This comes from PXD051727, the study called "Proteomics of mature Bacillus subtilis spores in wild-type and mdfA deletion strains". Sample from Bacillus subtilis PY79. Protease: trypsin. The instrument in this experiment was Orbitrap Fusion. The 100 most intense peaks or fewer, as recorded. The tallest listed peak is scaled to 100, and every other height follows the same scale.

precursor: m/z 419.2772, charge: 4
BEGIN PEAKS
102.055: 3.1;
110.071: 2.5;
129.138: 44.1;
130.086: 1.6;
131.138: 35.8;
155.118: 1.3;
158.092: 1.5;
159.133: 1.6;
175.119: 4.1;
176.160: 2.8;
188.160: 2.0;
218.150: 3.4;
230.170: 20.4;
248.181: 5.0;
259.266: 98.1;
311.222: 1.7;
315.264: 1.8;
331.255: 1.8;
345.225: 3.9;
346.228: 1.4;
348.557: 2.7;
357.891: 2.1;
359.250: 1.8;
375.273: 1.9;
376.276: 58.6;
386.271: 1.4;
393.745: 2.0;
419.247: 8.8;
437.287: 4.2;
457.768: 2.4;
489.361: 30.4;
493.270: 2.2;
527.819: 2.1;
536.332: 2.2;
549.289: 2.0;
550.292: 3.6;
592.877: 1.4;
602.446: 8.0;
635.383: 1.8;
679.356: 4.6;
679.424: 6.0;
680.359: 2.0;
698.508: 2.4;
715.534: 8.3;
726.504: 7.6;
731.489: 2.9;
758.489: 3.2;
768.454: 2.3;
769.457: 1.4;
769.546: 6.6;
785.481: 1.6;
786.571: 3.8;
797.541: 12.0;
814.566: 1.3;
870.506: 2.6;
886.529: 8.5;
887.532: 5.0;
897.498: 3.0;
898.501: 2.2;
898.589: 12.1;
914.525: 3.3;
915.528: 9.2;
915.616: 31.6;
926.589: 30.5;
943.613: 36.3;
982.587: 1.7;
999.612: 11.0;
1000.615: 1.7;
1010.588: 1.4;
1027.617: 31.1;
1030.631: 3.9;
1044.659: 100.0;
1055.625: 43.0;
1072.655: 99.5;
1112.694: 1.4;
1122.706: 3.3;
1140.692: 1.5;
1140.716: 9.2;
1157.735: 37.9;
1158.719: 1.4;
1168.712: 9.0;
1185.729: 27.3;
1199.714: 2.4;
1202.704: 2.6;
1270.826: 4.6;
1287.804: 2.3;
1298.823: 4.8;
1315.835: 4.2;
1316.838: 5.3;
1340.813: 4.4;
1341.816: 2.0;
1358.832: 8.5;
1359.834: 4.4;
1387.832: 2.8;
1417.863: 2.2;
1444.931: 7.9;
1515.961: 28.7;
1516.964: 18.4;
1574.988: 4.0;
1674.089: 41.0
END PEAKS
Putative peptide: [TMT6plex]-RK[TMT6plex]AEELIK[TMT6plex]
P(correct): 99%
Mods: a TMT 6/10/11-plex tag on the N-terminus, a TMT 6/10/11-plex tag on K2 and a TMT 6/10/11-plex tag on K8
Chemical formula: C67[13C]12H139N16[15N]3O19
Calculated monoisotopic mass: 1673.0808 Da
Precursor mass error: -0.7 ppm
Matched intensity: 59%
Protein's organism: Bacillus subtilis
Neutral mass: 1673.080 Da
Order not fixed by the main ion series: K2-A3
Fragment ions: {"1044.659": "a5", "1072.655": "b5", "376.276": "y1", "129.138": "reporter", "1055.625": "b5-NH3", "1674.089": "prec", "943.613": "b4", "131.138": "reporter", "915.616": "a4", "926.589": "b4-NH3", "489.361": "y2", "1185.729": "b6", "230.170": "whole tag", "797.541": "b3-NH3", "1168.712": "b6-NH3", "715.534": "a2", "602.446": "y3", "726.504": "b2-NH3", "1298.823": "b7", "1270.826": "y7-H2O", "786.571": "a3", "102.055": "imm E", "731.489": "y4", "359.250": "y1-NH3", "386.271": "b1", "814.566": "b3"}